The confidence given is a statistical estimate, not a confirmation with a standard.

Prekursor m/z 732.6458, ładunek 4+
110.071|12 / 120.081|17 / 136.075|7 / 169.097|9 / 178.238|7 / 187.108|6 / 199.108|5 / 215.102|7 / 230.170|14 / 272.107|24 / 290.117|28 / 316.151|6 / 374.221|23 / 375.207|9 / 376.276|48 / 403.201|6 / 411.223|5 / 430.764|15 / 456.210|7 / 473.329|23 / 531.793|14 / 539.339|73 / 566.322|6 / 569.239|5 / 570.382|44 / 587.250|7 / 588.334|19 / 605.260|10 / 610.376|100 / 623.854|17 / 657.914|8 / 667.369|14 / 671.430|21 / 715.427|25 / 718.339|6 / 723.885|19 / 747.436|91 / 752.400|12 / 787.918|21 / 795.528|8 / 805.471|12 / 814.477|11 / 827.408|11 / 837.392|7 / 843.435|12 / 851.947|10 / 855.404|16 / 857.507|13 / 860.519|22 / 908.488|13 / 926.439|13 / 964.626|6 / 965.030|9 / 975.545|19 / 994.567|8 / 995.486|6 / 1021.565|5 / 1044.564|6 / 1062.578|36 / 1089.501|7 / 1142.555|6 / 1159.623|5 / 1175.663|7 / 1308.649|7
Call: VDNPAIEFLLLQASDGIHHWTPPK[+229.1629] (99%)
Modifications: a TMT 6/10/11-plex tag on K24 | Chemical formula: C133[13C]4H208N33[15N]O37 | Precursor error: -0.1 ppm | Explained intensity: 29% | Bond coverage: 15 of 23 | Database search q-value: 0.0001 | From protein: Bis(5'-nucleosyl)-tetraphosphatase [asymmetrical] (NUDT2, A0ABI7XF66) | Location: 19-42 | Species: Felis catus | Measured neutral mass: 2926.554 Da | Order not shown by the fragments: V1-D2, N3-I6, E7-F8, S14-I17
Assignments: 376.276: y1; 570.382: y3; 473.329: y2; 671.430: y4; 787.918: y12²⁺; 120.081: Imm-F; 230.170: tag ion; 857.507: y5; 908.488: y14²⁺; 110.071: Imm-H; 843.435: y13-NH3²⁺; 752.400: y11²⁺; 851.947: y13²⁺; 965.030: y15²⁺; 994.567: y6; 215.102: b2; 187.108: a2; 566.322: y7²⁺; 411.223: int(PAIE); 1021.565: y16²⁺; 1159.623: y18²⁺

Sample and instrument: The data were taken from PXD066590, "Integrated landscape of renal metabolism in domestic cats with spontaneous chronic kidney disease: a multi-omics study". The sample analysed here came from Felis catus. Cleaved with trypsin. Instrument | Orbitrap Fusion Lumos.